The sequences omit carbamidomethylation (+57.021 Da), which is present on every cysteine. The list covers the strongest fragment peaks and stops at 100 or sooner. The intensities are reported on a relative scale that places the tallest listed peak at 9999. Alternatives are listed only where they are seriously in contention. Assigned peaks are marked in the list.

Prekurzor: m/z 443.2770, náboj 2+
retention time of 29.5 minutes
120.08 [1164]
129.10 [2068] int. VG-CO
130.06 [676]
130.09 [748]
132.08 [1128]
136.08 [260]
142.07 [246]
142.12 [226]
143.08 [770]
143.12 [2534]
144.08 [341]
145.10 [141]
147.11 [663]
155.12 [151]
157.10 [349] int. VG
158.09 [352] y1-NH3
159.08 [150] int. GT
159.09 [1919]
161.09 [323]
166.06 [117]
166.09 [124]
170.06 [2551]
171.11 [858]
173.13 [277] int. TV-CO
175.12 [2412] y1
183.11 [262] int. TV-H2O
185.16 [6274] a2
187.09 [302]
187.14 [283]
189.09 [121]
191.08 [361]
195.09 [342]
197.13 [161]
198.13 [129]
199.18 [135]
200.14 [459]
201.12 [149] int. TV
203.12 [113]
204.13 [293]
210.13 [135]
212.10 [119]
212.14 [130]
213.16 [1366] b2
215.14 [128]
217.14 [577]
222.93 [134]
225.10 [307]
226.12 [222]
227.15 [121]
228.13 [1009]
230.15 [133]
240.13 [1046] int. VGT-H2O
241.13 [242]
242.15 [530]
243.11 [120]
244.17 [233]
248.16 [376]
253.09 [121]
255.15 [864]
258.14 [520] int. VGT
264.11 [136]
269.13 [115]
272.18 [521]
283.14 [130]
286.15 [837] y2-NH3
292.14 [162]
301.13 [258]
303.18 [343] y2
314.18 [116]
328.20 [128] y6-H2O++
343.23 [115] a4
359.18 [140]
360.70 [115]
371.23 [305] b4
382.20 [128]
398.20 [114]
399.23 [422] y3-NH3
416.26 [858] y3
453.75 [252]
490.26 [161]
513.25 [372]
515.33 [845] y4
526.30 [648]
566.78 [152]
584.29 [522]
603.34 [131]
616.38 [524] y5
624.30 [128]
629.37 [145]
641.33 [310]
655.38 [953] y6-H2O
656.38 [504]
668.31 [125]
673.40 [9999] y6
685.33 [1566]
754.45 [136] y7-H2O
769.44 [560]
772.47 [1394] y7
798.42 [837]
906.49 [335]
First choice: LVGTVIQR
ID confidence: high, 99%
Modifications: none
Molecular formula: C39H72N12O11
Calculated monoisotopic mass: 884.5444 Da
Precursor error: -5.5 ppm
Explained intensity: 50%
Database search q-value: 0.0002
Protein's organism: Mus musculus
Order not fixed by the main ion series: none
Probably co-isolated: AVAGVMITASHNR, charge 3, m/z 442.90; its peaks: b2 171.11, b3 242.15, y4 513.25, y5 584.29, y6 685.33, y7 798.42

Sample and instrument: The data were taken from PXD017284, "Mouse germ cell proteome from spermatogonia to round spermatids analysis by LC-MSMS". In terms of species, the sample is from Mus musculus. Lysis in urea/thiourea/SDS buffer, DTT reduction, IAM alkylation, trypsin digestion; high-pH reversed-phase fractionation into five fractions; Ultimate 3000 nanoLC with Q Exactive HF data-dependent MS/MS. Sample conditions: material: male germ cells; fraction: fraction 5. Proteolysis was carried out with trypsin. Spectra were acquired by HCD fragmentation; the instrument was Q Exactive HF.